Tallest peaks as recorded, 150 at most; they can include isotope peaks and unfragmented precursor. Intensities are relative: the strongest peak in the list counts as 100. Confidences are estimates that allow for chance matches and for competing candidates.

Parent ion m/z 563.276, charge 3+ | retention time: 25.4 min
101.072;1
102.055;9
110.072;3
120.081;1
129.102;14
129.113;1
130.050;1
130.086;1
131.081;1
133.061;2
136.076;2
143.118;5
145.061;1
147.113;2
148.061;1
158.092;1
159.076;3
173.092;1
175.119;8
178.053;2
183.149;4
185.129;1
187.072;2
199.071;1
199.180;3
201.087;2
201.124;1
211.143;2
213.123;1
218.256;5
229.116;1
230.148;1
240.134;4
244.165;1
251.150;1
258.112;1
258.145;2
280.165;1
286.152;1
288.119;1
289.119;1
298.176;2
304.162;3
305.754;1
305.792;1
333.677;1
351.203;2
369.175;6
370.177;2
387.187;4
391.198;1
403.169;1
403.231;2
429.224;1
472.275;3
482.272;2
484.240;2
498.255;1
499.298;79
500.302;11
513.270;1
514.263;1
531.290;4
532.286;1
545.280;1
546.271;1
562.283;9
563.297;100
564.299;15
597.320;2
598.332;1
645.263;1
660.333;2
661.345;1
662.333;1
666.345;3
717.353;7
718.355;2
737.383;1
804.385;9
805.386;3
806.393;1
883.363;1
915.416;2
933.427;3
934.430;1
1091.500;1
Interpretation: [Carbamidomethyl]-VTEPISAESGEQVER
Match confidence: likely, 75%
Precursor neutral mass: 1686.806 Da
Fragment annotation: 175.119 is y1, 304.162 is y2, 403.231 is y3, 531.290 is y4, 660.333 is y5, 717.353 is y6, 804.385 is y7, 933.427 is y8, 1091.500 is y10, 258.145 is b2, 387.187 is b3, 484.240 is b4, 597.320 is b5, 158.092 is y1-NH3, 286.152 is y2-H2O, 514.263 is y4-NH3, 915.416 is y8-H2O, 240.134 is b2-H2O, 369.175 is b3-H2O, 666.345 is b6-H2O, 737.383 is b7-H2O, 129.102 is a1, 230.148 is a2, 280.165 is internal-PIS-H2O, 288.119 is internal-SAE, 298.176 is internal-PIS, 498.255 is internal-PISAE, 101.072 is imm. Q, 102.055 is imm. E, 129.113 is imm. R, 370.177 is b3-H2O M+1, 718.355 is y6 M+1, 805.386 is y7 M+1, 806.393 is y7 M+2, 934.430 is y8 M+1

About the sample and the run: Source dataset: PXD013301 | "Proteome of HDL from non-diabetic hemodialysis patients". The sample originates from Homo sapiens. The sample: material: HDL from plasma; clinical group: healthy control (potential kidney donor). Protease used: trypsin. Analysis was carried out on Q Exactive.